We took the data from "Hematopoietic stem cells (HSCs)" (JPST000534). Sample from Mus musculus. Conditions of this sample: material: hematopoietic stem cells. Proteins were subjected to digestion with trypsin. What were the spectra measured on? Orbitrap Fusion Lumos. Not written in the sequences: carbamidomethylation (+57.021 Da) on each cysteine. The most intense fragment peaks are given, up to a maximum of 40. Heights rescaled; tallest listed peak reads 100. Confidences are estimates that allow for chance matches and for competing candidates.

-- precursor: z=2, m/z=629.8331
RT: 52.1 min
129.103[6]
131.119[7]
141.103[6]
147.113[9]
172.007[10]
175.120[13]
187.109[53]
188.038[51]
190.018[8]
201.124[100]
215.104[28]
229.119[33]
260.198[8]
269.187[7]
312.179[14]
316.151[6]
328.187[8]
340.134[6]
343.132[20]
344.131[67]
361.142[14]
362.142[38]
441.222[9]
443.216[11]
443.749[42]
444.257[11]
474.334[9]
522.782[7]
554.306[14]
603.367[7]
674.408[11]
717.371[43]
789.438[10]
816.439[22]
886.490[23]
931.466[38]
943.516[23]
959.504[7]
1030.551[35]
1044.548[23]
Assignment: DLSGPDAETLLK [90%]
PTMs: none
Chemical formula: C54H91N13O21
Theoretical neutral mass: 1257.6452 Da
Precursor mass error: +5.1 ppm
Explained intensity: 37%
Source protein: Tyrosine-protein phosphatase non-receptor type 6 (Ptpn6, P29351)
Residues: 8-19
Taxon: Mus musculus
Peak annotations: 129.103 [y1-H2O], 147.113 [y1], 201.124 [a2], 229.119 [b2], 260.198 [y2], 316.151 [b3], 443.749 [y8^2], 474.334 [y4], 603.367 [y5], 674.408 [y6], 789.438 [y7], 886.490 [y8], 943.516 [y9], 1030.551 [y10]